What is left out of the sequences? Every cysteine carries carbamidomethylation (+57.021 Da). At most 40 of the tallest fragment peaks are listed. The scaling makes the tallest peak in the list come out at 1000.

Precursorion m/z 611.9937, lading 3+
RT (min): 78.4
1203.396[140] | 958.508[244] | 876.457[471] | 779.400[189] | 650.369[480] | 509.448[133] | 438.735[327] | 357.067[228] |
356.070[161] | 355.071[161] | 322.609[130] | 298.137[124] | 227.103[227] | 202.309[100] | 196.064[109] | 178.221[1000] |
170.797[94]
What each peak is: APE internal = 298.14, y8 2+ = 438.74, y6 = 650.37, y7 = 779.40, y8 = 876.46, b7 = 958.51
Proposed peptide: FPIK(gg)WTAPEAALYGR
How sure: 0.60
Measured neutral mass: 1832.959 Da

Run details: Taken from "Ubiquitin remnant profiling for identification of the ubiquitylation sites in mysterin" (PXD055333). Organism(s): Homo sapiens. Conditions of this sample: strain: HEK293T; material: cells; genotype: mysterin RING finger and ATPase mutant (H4014N/K2426A/K2775A) overexpression; extract: K-ε-GG ubiquitin remnant peptide enrichment. Digested with trypsin. Instrument used: Orbitrap Fusion Lumos. Fragmentation used: HCD.